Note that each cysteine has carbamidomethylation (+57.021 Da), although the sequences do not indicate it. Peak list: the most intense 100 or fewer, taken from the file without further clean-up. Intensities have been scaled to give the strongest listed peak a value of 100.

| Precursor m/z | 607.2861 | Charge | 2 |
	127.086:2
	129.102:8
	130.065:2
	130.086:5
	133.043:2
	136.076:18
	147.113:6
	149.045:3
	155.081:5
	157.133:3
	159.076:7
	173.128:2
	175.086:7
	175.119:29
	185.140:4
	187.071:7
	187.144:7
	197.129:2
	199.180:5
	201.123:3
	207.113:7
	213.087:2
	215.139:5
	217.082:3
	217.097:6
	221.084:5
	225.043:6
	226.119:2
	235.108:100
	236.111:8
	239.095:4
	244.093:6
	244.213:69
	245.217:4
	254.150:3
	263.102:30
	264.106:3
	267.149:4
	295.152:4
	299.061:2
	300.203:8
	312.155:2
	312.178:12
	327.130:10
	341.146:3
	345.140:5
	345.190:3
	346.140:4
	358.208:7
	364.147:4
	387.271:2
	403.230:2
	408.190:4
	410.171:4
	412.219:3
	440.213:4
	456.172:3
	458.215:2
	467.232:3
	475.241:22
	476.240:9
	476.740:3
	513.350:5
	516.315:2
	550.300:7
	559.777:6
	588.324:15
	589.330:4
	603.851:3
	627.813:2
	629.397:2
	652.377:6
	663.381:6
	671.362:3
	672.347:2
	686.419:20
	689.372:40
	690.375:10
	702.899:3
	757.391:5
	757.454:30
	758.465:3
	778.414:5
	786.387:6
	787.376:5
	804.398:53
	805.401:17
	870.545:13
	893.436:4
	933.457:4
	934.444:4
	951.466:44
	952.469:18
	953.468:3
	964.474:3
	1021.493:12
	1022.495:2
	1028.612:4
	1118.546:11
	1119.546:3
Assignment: DFFDTLYHR [very strong]
Modified residues: none
Formula: C57H76N14O16
Bond coverage: 7 of 8
Observed mass: 1212.558 Da
Peak annotations: 136.08 = Imm-Y, 175.12 = y1, 187.14 = internal TL-CO, 197.13 = internal TL-H2O, 215.14 = internal TL, 217.08 = internal DT, 235.11 = a2, 236.11 = a2 13C, 263.10 = b2, 264.11 = b2 13C, 295.15 = y2-NH3, 312.18 = y2, 345.19 = y5^2, 346.14 = internal FDT-H2O, 364.15 = internal FDT, 410.17 = b3, 458.22 = y3-NH3, 467.23 = y7-H2O^2, 475.24 = y3, 476.24 = y3 13C, 588.32 = y4, 589.33 = y4 13C, 671.36 = y5-H2O, 672.35 = y5-NH3, 689.37 = y5, 690.38 = y5 13C, 786.39 = y6-H2O, 787.38 = y6-NH3, 804.40 = y6, 805.40 = y6 13C, 933.46 = y7-H2O, 934.44 = y7-NH3, 951.47 = y7, 952.47 = y7 13C, 953.47 = y7 13C2
Looks chimeric with: DAGTIAGLEVLR, 2+, precursor 607.84. Ions: 187.07 = b2, 244.09 = b3, 345.14 = b4, 387.27 = y3, 516.32 = y4, 629.40 = y5, 686.42 = y6, 757.45 = y7, 870.55 = y8, 1028.61 = y10

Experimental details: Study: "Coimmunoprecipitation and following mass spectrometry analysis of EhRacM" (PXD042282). Derived from Entamoeba histolytica HM-1:IMSS. Conditions of this sample: strain: HM-1:IMSS; material: trophozoites; genotype: empty vector (pEhEx-HA mock); treatment: DSP crosslinking; medium: BIS medium; extract: anti-HA co-immunoprecipitation eluate. Proteins were cut into peptides with trypsin. The instrument in this experiment was Orbitrap Fusion Lumos.